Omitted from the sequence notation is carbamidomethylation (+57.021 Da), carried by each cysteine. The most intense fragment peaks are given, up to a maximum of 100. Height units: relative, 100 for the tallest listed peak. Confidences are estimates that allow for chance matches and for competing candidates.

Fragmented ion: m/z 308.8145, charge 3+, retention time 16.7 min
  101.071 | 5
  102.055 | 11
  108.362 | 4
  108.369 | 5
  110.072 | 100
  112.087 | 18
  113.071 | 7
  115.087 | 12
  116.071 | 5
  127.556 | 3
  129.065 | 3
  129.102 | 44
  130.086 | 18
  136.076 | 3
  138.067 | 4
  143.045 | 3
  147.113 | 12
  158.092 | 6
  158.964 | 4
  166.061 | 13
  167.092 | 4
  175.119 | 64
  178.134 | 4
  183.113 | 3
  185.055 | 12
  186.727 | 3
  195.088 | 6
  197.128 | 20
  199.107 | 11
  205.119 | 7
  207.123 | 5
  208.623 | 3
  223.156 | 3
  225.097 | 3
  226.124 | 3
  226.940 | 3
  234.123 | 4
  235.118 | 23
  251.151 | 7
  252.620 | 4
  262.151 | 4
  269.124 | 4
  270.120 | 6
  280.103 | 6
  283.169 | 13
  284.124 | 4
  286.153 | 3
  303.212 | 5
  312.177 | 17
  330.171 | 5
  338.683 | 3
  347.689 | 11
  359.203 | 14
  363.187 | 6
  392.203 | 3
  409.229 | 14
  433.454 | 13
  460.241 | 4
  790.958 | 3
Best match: DDERPHR [0.99]
PTMs: none
Intensity explained: 44%
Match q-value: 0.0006
Residues whose order the peaks leave open: none
Ions assigned:
Imm-E: 102.055
Imm-H: 110.072
Imm-R-NH3: 112.087
y1-NH3+: 158.092
y1+: 175.119
y3++: 205.119
y4++: 283.169
y2+: 312.177
y5-H2O++: 338.683
y5++: 347.689
y3-NH3+: 392.203
y3+: 409.229

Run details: Source species: Mus musculus. Sample details: strain: C57BL/6J; material: hippocampus; time: 7 days after status epilepticus induction. Proteolytic enzyme: trypsin. Data were collected on Q Exactive.